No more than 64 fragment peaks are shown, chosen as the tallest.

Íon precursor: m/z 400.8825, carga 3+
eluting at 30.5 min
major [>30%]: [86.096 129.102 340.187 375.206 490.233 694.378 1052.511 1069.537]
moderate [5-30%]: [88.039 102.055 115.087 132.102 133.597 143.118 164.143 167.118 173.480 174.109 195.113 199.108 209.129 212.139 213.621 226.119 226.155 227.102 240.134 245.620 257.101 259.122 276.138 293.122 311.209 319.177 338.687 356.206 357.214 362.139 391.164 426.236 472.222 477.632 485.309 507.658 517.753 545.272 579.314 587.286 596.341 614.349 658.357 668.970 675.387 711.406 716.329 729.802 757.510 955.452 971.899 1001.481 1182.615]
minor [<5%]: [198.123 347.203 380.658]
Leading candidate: KM[+15.9949]VDPEKPQL (99%)
Mods: oxidation on M2
Formula: C52H89N13O17S
Monoisotopic mass: 1199.6220 Da
Precursor error: +3.0 ppm
Share of listed intensity explained: 71%
Measured neutral mass: 1199.626 Da
Residues whose order the peaks leave open: K1-M2, P8-Q9
What each peak is: imm(L/I) 86.096 | imm(D) 88.039 | imm(E) 102.055 | y1 132.102 | int(PQ-CO) 198.123 | int(PE-CO) 199.108 | b2-CH4SO 212.139 | int(PQ) 226.119 | int(KP) 226.155 | int(PE) 227.102 | b4²⁺ 245.620 | b2 276.138 | b3-CH4SO 311.209 | y3-NH3 340.187 | y6-H2O²⁺ 347.203 | y6²⁺ 356.206 | y3 357.214 | int(M[+15.9949]VD) 362.139 | b3 375.206 | b4-CH4SO 426.236 | b4-H2O 472.222 | y4 485.309 | b4 490.233 | b5 587.286 | y5-H2O 596.341 | y5 614.349 | y6-NH3 694.378 | y6 711.406 | b6 716.329 | b9-NH3 1052.511 | b9 1069.537

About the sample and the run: Organism(s): Homo sapiens. Sample conditions: run type: fraction series; strain: SK-N-MC expressing HLA-A*02:01; material: cells; health: Ewing sarcoma; treatment: untreated; extract: HLA class I peptides (bb7.2 immunoprecipitation); fraction: 5. The workflow contained no protease digestion step. Mass spectrometer: Orbitrap Fusion.